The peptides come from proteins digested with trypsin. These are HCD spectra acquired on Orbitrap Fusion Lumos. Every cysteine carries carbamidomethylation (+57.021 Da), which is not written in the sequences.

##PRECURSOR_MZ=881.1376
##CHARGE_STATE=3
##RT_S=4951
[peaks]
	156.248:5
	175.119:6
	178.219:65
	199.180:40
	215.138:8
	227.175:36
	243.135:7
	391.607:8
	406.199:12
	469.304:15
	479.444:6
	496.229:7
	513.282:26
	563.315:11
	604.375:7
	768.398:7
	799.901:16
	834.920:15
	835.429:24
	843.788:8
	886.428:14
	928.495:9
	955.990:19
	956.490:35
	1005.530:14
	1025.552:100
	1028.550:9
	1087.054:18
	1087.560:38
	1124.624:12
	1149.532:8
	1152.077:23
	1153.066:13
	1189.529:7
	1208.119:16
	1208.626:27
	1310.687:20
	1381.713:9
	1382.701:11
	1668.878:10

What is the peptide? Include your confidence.
LILEYVK(+114.04)ASEAGEVPFNHEILR
Confidence: secure
Also possible: none found

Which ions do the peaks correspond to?
175.12 (y1); 928.50 (y7); 1025.55 (y8); 513.28 (y8(2+)); 1124.62 (y9); 1310.69 (y11); 1381.71 (y12); 834.92 (y15(2+)); 955.99 (y16(2+)); 1005.53 (y17(2+)); 1087.05 (y18(2+)); 1208.12 (y20(2+)); 227.18 (b2); 469.30 (b4); 199.18 (a2); 215.14 (internal-LE-28); 243.14 (internal-LE); 406.20 (internal-LEY); 496.23 (internal-PFNH); 835.43 (y15(2+) 13C); 956.49 (y16(2+) 13C); 1087.56 (y18(2+) 13C); 1208.63 (y20(2+) 13C)

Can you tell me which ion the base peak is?
That peak, m/z 1025.552, is y8: the last 8 residues (PFNHEILR), charge 1+.

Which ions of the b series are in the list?
b2 and b4.

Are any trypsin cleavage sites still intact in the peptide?
No, none.

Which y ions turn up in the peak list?
y1, y7, y8, y9, y11, y12, y15, y16, y17, y18 and y20.